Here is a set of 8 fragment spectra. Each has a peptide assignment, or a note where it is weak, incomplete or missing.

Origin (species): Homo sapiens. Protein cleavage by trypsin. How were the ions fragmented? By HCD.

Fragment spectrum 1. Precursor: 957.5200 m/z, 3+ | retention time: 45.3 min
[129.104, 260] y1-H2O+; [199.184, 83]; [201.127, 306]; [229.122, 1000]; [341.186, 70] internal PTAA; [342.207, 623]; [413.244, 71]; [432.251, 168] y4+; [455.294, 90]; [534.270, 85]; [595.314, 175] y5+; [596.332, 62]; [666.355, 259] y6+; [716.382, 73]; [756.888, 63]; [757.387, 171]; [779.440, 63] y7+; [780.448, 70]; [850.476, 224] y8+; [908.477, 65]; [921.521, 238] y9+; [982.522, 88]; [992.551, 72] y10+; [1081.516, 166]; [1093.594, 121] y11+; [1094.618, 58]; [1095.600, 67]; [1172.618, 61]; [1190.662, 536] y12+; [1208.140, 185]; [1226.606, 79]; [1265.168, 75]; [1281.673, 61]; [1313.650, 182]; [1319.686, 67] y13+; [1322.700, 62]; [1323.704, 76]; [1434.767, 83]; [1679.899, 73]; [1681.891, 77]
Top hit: DAGQISGLN(+0.98)VLRVINEPTAAALAYGLDK, 35% or DAGQISGLNVLRVIN(+0.98)EPTAAALAYGLDK, 35% or DAGQ(+0.98)ISGLNVLRVINEPTAAALAYGLDK, 15%
Same sequence; the site is what is uncertain.
Protein match: Stress-70 protein, mitochondrial (HSPA9, P38646)
Organism: Homo sapiens
Measured neutral mass: 2869.538 Da

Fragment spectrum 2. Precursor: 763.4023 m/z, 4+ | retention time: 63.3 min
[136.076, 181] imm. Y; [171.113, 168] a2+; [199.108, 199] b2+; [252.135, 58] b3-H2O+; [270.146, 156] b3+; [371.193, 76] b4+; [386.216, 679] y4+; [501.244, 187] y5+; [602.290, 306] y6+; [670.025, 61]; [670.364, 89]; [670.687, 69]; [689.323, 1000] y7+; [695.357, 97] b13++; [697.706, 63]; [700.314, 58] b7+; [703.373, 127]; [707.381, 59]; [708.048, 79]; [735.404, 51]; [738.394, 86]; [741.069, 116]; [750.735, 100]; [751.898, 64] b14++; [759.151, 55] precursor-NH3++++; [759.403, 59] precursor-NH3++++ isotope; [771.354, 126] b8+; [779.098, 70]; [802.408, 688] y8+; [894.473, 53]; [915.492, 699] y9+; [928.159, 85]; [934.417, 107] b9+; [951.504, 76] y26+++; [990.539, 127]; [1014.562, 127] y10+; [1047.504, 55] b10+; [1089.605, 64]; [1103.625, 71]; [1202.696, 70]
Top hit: TPATEEAAYLVSRLKENYVLLSTDGPGR, 99%
Share of listed intensity explained: 78%
Bond coverage: 16 of 27
Protein match: 5-phosphohydroxy-L-lysine phospho-lyase (PHYKPL, Q8IUZ5)
Organism: Homo sapiens
Measured neutral mass: 3049.580 Da

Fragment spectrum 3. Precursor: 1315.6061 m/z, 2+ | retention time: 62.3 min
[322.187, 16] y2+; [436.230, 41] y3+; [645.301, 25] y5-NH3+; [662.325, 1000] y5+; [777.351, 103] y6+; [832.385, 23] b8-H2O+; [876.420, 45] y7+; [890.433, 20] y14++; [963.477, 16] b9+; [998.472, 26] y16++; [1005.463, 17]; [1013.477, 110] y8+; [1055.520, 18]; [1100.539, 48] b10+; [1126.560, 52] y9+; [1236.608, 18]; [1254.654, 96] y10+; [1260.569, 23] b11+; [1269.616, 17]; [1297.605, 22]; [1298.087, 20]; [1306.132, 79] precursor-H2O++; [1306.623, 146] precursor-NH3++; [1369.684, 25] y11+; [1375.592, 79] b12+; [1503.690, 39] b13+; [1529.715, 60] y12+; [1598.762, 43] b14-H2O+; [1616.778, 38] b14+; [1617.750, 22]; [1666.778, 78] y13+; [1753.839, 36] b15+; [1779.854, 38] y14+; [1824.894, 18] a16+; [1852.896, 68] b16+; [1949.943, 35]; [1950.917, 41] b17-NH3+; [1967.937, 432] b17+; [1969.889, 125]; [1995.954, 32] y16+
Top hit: GTFSQLSELHC(+57.02)DKLHVDPENFR at M+1, 90%
Share of listed intensity explained: 91%
Bond coverage: 13 of 21
Protein match: Hemoglobin subunit delta (HBD, P02042)
Organism: Homo sapiens
Measured neutral mass: 2629.198 Da (M+1 peak)

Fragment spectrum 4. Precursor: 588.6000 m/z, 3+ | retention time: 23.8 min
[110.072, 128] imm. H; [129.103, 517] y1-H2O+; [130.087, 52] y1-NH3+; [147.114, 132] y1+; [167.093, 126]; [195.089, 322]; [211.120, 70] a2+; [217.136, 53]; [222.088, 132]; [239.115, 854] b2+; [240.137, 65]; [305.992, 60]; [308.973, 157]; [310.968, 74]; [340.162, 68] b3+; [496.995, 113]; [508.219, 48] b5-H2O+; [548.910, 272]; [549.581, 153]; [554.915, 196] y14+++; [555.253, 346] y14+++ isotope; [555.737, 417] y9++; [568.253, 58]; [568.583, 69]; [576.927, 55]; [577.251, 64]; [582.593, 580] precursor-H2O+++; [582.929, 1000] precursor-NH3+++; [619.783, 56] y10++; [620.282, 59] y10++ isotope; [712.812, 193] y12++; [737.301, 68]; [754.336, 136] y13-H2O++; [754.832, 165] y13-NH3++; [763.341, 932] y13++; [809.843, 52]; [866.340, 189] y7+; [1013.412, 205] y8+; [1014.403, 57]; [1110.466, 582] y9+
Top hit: THTGEKPFVC(+57.02)NEC(+57.02)GK, 90%
Share of listed intensity explained: 78%
Bond coverage: 8 of 14
Protein match: Zinc finger protein 567 (ZNF567, Q8N184)
Organism: Homo sapiens
Measured neutral mass: 1762.778 Da

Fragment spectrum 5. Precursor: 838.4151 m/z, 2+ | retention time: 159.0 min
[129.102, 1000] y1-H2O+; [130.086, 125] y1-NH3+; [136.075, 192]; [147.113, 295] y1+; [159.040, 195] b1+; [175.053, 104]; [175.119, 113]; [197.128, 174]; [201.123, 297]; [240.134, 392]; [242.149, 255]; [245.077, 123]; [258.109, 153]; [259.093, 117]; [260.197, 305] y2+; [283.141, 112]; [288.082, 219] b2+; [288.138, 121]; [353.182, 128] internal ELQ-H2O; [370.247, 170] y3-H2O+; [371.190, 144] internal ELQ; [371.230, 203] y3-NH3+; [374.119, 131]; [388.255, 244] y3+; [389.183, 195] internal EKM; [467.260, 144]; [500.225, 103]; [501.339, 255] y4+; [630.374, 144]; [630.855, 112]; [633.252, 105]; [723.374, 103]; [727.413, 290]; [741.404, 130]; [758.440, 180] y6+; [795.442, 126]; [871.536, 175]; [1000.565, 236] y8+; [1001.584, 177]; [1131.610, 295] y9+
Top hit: (+43.01)-DEEKMELQEIQLK, 50% or (+43.01)-DEEKMEIQEIQLK, 50%
These differ only by I and L, which have the same mass.
Measured neutral mass: 1674.816 Da

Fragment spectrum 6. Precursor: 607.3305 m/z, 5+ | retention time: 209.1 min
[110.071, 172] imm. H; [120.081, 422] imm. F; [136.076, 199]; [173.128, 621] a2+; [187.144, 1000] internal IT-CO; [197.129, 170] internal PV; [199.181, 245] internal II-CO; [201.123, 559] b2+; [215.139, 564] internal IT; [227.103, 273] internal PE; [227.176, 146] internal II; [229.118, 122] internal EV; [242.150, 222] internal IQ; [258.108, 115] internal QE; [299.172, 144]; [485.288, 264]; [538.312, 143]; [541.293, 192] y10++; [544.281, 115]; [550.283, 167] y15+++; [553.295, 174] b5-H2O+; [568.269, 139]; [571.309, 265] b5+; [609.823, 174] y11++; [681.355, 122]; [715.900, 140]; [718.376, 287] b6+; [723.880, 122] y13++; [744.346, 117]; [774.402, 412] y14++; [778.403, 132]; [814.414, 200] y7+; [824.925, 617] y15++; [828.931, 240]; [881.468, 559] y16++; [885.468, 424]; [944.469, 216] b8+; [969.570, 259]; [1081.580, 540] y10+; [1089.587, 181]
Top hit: SIIQEFPEITILTTEVHPVAPTHFGQK, 90%
Share of listed intensity explained: 77%
Bond coverage: 11 of 26
Protein match: Uracil phosphoribosyltransferase homolog (UPRT, Q96BW1)
Organism: Homo sapiens
Measured neutral mass: 3031.616 Da

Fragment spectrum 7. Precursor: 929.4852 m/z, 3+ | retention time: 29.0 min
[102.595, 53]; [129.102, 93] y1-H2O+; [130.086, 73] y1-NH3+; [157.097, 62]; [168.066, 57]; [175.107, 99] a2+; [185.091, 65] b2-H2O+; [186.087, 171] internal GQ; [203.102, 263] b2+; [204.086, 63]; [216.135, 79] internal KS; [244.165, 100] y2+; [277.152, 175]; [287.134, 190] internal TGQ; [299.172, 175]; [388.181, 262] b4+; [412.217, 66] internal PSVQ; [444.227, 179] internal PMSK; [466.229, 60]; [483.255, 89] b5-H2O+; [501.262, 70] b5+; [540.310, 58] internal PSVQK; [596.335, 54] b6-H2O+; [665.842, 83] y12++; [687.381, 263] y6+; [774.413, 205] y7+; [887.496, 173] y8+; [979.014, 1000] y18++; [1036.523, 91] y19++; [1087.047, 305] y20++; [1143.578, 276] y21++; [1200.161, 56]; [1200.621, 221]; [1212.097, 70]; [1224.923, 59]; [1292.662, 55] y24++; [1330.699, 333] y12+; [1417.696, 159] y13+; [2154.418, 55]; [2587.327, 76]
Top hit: TTGQLLTDPSVQKSPC(+57.02)SVLSPMSKPK, 90%
Share of listed intensity explained: 80%
Bond coverage: 12 of 25
Protein match: Ciliary microtubule inner protein 2A (CIMIP2A, Q6J272)
Organism: Homo sapiens
Measured neutral mass: 2785.434 Da

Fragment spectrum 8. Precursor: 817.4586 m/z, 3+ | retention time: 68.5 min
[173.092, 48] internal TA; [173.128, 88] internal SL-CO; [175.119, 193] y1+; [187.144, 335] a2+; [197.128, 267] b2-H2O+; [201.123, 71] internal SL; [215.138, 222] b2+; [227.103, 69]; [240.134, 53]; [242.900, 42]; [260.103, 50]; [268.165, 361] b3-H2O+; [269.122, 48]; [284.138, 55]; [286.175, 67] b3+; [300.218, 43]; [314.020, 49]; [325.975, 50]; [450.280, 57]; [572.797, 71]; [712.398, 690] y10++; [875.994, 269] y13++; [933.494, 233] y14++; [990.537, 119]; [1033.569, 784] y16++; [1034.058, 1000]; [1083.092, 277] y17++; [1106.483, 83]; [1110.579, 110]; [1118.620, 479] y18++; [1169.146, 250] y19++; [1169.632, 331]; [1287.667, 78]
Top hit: ITAVSLDVLDKRLFWIQYNR, 90%
Share of listed intensity explained: 67%
Bond coverage: 8 of 19
Protein match: Pro-epidermal growth factor (EGF, P01133)
Organism: Homo sapiens
Measured neutral mass: 2449.354 Da